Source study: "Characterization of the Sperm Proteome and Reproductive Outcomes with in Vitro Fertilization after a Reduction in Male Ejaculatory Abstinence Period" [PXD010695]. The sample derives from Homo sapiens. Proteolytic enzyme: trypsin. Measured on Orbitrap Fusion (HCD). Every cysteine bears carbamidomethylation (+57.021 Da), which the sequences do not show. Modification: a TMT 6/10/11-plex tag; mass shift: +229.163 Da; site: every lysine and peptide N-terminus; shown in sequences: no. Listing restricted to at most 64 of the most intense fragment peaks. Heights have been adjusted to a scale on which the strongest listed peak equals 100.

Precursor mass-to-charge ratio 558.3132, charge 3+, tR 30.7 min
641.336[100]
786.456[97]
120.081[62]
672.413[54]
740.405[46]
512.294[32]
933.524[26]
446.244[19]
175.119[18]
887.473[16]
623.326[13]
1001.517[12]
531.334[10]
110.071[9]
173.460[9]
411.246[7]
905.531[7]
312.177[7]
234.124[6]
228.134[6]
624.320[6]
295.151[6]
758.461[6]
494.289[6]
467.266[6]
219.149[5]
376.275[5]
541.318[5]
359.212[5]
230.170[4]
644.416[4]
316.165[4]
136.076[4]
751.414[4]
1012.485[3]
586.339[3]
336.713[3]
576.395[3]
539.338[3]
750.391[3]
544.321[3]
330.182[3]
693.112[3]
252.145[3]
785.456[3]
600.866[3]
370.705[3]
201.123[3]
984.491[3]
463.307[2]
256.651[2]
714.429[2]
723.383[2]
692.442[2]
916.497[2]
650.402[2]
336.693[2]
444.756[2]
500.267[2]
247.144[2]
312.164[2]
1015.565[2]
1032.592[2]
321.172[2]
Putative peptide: ESLLNFVETVHR
Confidence: confident, 99%
PTMs: only the fixed ones; Elemental formula: C72[13C]4H122N19[15N]O22; Calculated monoisotopic mass: 1671.9147 Da; Mass error: +1.8 ppm; Explained intensity: 86%; Cleavages seen: 10 of 11; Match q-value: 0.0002; Precursor neutral mass: 1671.918 Da; Order taken from the database: none
Explained peaks: y1 at 175.119 | y2 at 312.177 | y3 at 411.246 | y4 at 512.294 | y4 2+ at 256.651 | y5 at 641.336 | y5 2+ at 321.172 | y6 at 740.405 | y6 2+ at 370.705 | y7 at 887.473 | y8 at 1001.517 | b1 at 359.212 | b2 at 446.244 | b4 at 672.413 | b5 at 786.456 | b6 at 933.524 | b7 at 1032.592 | y2-NH3 at 295.151 | y4-H2O at 494.289 | y5-H2O at 623.326 | y5-H2O 2+ at 312.164 | y6-NH3 at 723.383 | y8-NH3 at 984.491 | b3-H2O at 541.318 | b6-NH3 at 916.497 | b7-NH3 at 1015.565 | a3 at 531.334 | a4 at 644.416 | a5 at 758.461 | a6 at 905.531 | int(SL) at 201.123 | int(FV-CO) at 219.149 | int(LN) at 228.134 | int(FV) at 247.144 | imm(H) at 110.071 | imm(F) at 120.081 | cleaved tag at 230.170